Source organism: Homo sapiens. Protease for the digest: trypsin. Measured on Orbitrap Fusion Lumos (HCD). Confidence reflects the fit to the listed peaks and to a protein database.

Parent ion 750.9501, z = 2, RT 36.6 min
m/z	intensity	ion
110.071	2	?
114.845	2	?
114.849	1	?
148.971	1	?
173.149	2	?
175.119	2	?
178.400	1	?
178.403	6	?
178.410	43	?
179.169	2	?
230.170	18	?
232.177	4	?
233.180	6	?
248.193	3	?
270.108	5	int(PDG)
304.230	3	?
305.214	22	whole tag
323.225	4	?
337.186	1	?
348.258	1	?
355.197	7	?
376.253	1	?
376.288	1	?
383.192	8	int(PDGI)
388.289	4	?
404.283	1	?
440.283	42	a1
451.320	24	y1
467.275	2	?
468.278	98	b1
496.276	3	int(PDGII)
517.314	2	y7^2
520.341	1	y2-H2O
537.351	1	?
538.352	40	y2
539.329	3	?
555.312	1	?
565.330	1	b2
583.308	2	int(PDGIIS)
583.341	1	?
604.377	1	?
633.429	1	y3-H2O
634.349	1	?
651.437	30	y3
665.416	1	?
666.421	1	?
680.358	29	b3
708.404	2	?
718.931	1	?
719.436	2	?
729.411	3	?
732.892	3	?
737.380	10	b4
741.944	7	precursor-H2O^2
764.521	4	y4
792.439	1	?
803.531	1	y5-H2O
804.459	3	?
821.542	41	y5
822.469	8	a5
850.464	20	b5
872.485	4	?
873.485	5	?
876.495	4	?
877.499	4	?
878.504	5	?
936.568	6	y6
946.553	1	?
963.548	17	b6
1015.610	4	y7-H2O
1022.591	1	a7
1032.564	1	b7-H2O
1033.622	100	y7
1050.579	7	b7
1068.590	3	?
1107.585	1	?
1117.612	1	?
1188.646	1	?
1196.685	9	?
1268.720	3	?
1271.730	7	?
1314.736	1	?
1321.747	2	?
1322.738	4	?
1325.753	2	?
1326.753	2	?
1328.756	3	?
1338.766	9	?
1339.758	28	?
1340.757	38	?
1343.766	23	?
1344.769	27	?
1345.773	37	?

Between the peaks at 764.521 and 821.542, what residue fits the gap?
The step is 57.021; glycine (G) has residue mass 57.021 and matches it.

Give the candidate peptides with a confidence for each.
[+304.2071]-YPDGIISK[+304.2071] (confident)

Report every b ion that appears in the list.
b1, b2, b3, b4, b5, b6 and b7.